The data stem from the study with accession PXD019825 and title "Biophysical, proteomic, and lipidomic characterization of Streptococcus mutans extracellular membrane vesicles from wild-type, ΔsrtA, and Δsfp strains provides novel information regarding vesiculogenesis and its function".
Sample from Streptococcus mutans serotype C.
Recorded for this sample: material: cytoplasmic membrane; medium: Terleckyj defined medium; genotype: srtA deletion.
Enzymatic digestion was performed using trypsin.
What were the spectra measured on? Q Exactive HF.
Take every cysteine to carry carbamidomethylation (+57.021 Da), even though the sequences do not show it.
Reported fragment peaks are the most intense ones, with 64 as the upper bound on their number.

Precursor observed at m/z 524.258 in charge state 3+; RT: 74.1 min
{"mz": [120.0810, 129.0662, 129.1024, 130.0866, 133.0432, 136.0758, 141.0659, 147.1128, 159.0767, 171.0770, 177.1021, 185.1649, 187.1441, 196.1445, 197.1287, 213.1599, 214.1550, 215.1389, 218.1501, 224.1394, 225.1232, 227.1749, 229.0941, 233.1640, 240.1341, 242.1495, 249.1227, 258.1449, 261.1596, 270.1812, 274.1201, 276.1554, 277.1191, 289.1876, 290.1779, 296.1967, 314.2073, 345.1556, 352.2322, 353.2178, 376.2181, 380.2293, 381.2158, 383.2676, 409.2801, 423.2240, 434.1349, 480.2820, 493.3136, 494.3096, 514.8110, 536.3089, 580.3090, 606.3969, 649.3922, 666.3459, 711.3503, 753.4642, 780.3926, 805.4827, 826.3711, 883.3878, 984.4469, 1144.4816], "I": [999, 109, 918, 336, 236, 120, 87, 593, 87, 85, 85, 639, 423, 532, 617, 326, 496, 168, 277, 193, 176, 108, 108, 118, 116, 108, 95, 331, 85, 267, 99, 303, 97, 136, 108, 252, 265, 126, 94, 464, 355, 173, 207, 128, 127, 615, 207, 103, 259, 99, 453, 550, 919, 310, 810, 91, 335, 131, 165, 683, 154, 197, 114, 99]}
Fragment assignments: 120.08 is F immonium | 129.10 is y1-H2O | 130.09 is y1-NH3 | 133.04 is C(cam) immonium | 147.11 is y1 | 185.16 is a2 | 213.16 is b2 | 218.15 is y2 | 289.19 is y3 | 296.20 is b3-H2O | 314.21 is b3 | 376.22 is y4 | 409.28 is b4-H2O | 434.13 is internal CTGD | 580.31 is y6 | 711.35 is y7 | 826.37 is y8 | 984.45 is y10 | 1144.48 is y11
Putative peptide: VITLCTGDMGFSAAK (99%)
Modifications: only the fixed ones
Calculated mass: 1569.7531 Da
Explained intensity: 40%
Protein match: Serine--tRNA ligase (serS, Q8DSB7)
Species: Streptococcus mutans
Looks chimeric with: QLGVILFEK, 2+, precursor 523.82. Ions: 242.15 is b2 | 276.16 is y2 | 423.22 is y3 | 536.31 is y4 | 649.39 is y5 | 805.48 is y7